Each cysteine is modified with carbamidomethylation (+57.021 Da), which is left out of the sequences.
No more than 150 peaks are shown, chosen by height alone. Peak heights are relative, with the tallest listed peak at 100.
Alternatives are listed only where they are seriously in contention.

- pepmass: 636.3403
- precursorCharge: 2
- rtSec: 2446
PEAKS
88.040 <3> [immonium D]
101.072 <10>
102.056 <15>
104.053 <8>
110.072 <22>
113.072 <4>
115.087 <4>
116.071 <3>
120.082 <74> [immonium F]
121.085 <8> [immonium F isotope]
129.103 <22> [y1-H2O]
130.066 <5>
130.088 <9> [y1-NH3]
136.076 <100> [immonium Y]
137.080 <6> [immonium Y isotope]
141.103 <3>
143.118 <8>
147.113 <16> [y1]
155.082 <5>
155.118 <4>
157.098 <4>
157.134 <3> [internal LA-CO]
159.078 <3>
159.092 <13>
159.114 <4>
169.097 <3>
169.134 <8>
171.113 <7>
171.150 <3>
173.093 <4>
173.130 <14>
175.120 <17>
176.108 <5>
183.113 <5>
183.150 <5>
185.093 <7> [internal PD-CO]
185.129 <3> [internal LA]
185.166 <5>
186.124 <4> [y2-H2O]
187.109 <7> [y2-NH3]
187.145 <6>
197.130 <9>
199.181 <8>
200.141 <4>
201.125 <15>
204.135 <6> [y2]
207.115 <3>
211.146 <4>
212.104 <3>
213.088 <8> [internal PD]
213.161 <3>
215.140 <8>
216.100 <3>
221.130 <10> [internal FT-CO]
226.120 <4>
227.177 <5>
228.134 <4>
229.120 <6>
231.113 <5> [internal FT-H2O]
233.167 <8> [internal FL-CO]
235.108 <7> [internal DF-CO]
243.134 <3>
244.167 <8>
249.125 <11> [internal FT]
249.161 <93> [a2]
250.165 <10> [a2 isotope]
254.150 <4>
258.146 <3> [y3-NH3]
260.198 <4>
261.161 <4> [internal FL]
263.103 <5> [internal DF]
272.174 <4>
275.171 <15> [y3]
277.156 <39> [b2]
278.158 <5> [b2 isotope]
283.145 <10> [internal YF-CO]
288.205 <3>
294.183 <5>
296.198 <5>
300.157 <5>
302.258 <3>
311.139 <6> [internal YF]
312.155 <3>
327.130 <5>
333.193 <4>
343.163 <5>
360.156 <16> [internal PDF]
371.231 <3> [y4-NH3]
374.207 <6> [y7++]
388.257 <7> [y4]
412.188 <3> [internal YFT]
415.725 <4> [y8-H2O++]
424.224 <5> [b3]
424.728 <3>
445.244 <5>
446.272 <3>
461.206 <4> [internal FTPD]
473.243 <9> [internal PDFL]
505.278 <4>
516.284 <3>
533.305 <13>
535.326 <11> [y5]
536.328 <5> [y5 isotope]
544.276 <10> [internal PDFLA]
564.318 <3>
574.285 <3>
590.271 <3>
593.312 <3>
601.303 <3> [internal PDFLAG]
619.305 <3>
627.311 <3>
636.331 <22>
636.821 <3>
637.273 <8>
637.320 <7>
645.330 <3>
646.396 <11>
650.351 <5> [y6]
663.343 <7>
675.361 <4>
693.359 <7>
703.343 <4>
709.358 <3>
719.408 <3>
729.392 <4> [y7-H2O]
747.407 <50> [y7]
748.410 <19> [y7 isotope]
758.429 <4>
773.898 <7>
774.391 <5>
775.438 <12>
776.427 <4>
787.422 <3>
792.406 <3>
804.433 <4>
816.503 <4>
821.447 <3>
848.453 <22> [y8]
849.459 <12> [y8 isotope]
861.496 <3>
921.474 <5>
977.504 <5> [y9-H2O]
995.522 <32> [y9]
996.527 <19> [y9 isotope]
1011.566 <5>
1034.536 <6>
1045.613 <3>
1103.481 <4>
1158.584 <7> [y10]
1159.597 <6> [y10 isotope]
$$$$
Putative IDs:
* IYFTPDFLAGK (confidence 0.99)
PTMs: none
Precursor error: +4.9 ppm
Intensity explained: 59%
Bonds covered: 10 of 10
Observed mass: 1270.666 Da
Residues whose order the peaks leave open: none
Probably mixed in: WDRDGSGTLDLEEFLR, 3+, precursor 636.98. Ions: 175.120 [y1], 288.205 [y2], 564.318 [y4], 693.359 [y5], 921.474 [y7], 1103.481 [b10]

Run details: Sampled organism(s): Equus caballus. Experimental condition: material: airway mucus from bronchoalveolar lavage fluid; extract: Alcian Blue precipitated mucus pellet, FASP tryptic digest. Digest: trypsin. Data were collected with HCD fragmentation on Q Exactive HF.